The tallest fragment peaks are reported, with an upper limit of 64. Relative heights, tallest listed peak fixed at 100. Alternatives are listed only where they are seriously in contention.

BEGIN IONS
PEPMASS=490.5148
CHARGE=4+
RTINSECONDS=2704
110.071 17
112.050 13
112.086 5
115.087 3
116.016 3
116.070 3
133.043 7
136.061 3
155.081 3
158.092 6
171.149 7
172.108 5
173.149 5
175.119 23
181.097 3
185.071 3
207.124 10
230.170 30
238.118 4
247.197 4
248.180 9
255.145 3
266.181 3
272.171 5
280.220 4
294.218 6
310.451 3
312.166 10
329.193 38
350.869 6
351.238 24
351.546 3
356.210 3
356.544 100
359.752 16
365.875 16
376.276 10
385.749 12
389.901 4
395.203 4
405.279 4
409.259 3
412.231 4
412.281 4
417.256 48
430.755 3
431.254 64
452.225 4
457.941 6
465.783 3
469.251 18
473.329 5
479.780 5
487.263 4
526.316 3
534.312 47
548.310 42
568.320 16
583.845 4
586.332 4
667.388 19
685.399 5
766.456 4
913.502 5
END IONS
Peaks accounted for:
- y1 +R, 175.119
- y3 +PG, 329.193
- b1++ +[+229.1629]-K[+229.1629], 294.218
- b2++ +N, 351.238
- b3++ +C[+57.0215], 431.254
- b4++ +P, 479.780
- b5++ +H, 548.310
- b5+++, 365.875
- y1-NH3, 158.092
- y3-NH3, 312.166
- y4-H3PO4, 412.231
- y5-H3PO4, 469.251
- y6-H3PO4, 568.320
- y7-H3PO4, 667.388
- y8-H3PO4, 766.456
- int. PG, 155.081
- imm(H), 110.071
- imm(R-NH3), 112.086
- imm(C(cam)), 133.043
- whole tag, 230.170
Putative peptide: [+229.1629]-K[+229.1629]NC[+57.0215]PHVVVGT[+79.9663]PGR
Estimated confidence: very strong
Explained intensity: 47%
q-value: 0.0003
Source protein: ATP-dependent RNA helicase DDX39A (DDX39A, O00148)
Taxon: Homo sapiens
Order not fixed by the main ion series: V6-T10, P11-G12

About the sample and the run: Sample origin: Homo sapiens. The study asks how pancreatic cancer cells adapt to pharmacologic inhibition of the amino acid transporter LAT1. MIA PaCa-2 cells were treated with the LAT1 inhibitor JPH203, and a second experiment combined it with the AKT inhibitor MK-2206. Each experiment is one TMT-multiplexed set: the phosphoproteomics set was enriched by IMAC and run as several fractions, and the combination set was run as two runs. The peptides result from digestion with trypsin. Source instrument: Q Exactive.